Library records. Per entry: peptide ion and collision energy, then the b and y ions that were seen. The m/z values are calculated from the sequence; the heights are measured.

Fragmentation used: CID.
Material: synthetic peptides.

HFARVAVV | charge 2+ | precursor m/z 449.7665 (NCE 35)
217.155 3 y(2)
256.640 23 b(4)^2+
285.135 40 b(2)
306.174 3 b(5)^2+
341.693 45 b(6)^2+
356.172 1 b(3)
391.227 100 b(7)^2+
512.273 2 b(4)
543.361 4 y(5)
611.341 1 b(5)
614.398 68 y(6)
682.378 14 b(6)
761.467 48 y(7)
781.447 17 b(7)

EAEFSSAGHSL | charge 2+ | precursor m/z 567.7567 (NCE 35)
201.087 4 b(2)
219.134 6 y(2)
330.130 11 b(3)
356.193 12 y(3)
403.196 8 y(8)^2+
413.214 66 y(4)
458.693 52 b(9)^2+
467.717 11 y(9)^2+
477.198 9 b(4)
484.251 46 y(5)
502.209 12 b(10)^2+
503.235 4 y(10)^2+
571.283 2 y(6)
651.262 2 b(6)
658.315 100 y(7)
722.299 4 b(7)
779.321 1 b(8)
805.384 39 y(8)
916.380 5 b(9)
934.427 14 y(9)

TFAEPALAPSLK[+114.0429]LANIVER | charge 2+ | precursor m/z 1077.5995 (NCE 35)
403.230 3 y(3)
449.203 2 b(4)
516.314 2 y(4)
617.293 2 b(6)
628.870 1 y(10)^2+
630.357 5 y(5)
670.864 1 b(12)^2+
677.396 9 y(11)^2+
701.394 6 y(6)
712.915 8 y(12)^2+
730.377 5 b(7)
769.457 2 y(13)^2+
801.414 13 b(8)
814.478 8 y(7)
853.502 33 y(15)^2+
918.023 2 y(16)^2+
953.541 3 y(17)^2+
1056.616 9 y(8)
1098.583 1 b(11)
1169.700 2 y(9)
1256.732 3 y(10)
1340.721 2 b(12)
1353.785 100 y(11)
1424.822 35 y(12)
1453.805 2 b(13)
1524.842 1 b(14)
1537.906 6 y(13)
1608.943 2 y(14)
1638.885 1 b(15)
1705.996 10 y(15)
1751.969 1 b(16)

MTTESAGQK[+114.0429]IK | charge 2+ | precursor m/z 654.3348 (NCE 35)
233.095 6 b(2)
260.197 7 y(2)
334.143 1 b(3)
423.246 4 y(7)^2+
463.186 8 b(4)
487.767 3 y(8)^2+
502.335 27 y(3)
524.740 2 b(9)^2+
538.291 69 y(9)^2+
550.218 6 b(5)
581.282 1 b(10)^2+
588.815 24 y(10)^2+
621.255 11 b(6)
630.393 15 y(4)
678.276 2 b(7)
687.415 100 y(5)
758.452 53 y(6)
806.335 7 b(8)
845.484 85 y(7)
974.527 24 y(8)
1048.473 10 b(9)
1075.574 26 y(9)
1161.557 28 b(10)
1176.622 4 y(10)

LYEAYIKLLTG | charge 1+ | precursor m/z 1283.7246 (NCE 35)
477.234 2 b(4)
531.350 6 y(5)
640.298 14 b(5)
644.434 2 y(6)
753.382 28 b(6)
878.535 2 y(8)
881.477 8 b(7)
994.561 66 b(8)
1107.645 100 b(9)
1208.693 67 b(10)

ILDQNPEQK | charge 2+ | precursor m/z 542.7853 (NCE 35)
227.175 26 b(2)
275.171 5 y(2)
342.202 11 b(3)
372.188 2 y(6)^2+
404.214 2 y(3)
429.701 12 y(7)^2+
470.261 11 b(4)
486.243 28 y(8)^2+
501.267 42 y(4)
584.304 17 b(5)
615.310 22 y(5)
681.357 2 b(6)
743.368 15 y(6)
810.399 6 b(7)
858.395 100 y(7)
938.458 9 b(8)
971.479 6 y(8)

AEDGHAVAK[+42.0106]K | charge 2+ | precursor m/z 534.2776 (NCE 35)
201.087 7 b(2)
316.114 4 b(3)
317.218 15 y(2)
340.654 4 b(7)^2+
348.214 15 y(6)^2+
373.135 2 b(4)
376.724 25 y(7)^2+
388.255 35 y(3)
434.238 100 y(8)^2+
461.225 6 b(9)^2+
487.324 30 y(4)
498.759 18 y(9)^2+
510.194 30 b(5)
558.361 56 y(5)
581.231 24 b(6)
680.300 29 b(7)
695.420 12 y(6)
751.337 16 b(8)
752.441 19 y(7)
867.468 23 y(8)
921.442 33 b(9)

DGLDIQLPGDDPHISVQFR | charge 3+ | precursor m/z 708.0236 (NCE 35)
286.140 6 b(3)
401.167 19 b(4)
443.748 3 y(7)^2+
492.275 32 y(8)^2+
514.251 25 b(5)
549.788 11 y(9)^2+
607.302 3 y(10)^2+
636.346 19 y(5)
642.309 18 b(6)
684.339 100 y(12)^2+
687.320 2 b(13)^2+
740.881 73 y(13)^2+
749.430 4 y(6)
755.393 46 b(7)
787.378 1 b(15)^2+
804.910 83 y(14)^2+
861.452 33 y(15)^2+
909.468 1 b(9)
918.966 51 y(16)^2+
975.508 1 y(17)^2+
983.542 9 y(8)
1024.495 2 b(10)
1139.521 14 b(11)